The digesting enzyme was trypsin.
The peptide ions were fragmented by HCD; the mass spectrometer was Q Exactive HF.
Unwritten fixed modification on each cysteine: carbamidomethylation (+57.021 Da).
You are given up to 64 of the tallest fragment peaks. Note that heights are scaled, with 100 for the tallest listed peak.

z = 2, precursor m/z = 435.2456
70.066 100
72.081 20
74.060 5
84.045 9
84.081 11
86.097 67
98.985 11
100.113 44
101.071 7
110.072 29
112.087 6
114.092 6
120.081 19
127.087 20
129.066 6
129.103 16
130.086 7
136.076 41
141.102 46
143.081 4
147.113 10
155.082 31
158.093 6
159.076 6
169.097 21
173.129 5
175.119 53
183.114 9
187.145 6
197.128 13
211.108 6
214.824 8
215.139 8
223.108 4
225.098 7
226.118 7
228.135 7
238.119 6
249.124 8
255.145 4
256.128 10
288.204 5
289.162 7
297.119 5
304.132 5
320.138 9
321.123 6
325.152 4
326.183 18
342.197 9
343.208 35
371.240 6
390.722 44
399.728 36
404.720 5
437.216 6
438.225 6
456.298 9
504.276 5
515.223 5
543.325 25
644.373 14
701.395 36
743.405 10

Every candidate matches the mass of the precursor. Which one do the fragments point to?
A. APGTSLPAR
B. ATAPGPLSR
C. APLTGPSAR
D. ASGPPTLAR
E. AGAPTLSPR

Answer: A
Tally of matched b and y ions: 9 for A, 2 for B, 4 for C, 3 for D and 3 for E.

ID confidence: 99%
Peak labels: [(70.066, "Imm-P"), (74.060, "Imm-T"), (86.097, "Imm-L/I"), (112.087, "Imm-R-NH3"), (127.087, "internal PG-CO"), (141.102, "a2"), (155.082, "internal PG"), (158.093, "y1-NH3"), (159.076, "internal GT"), (169.097, "b2"), (175.119, "y1"), (226.118, "b3"), (238.119, "internal PGT-H2O"), (256.128, "internal PGT"), (326.183, "y3-NH3"), (342.197, "y7-H2O^2+"), (343.208, "y3"), (390.722, "y8-H2O^2+"), (399.728, "y8^2+"), (456.298, "y4"), (543.325, "y5"), (644.373, "y6"), (701.395, "y7")]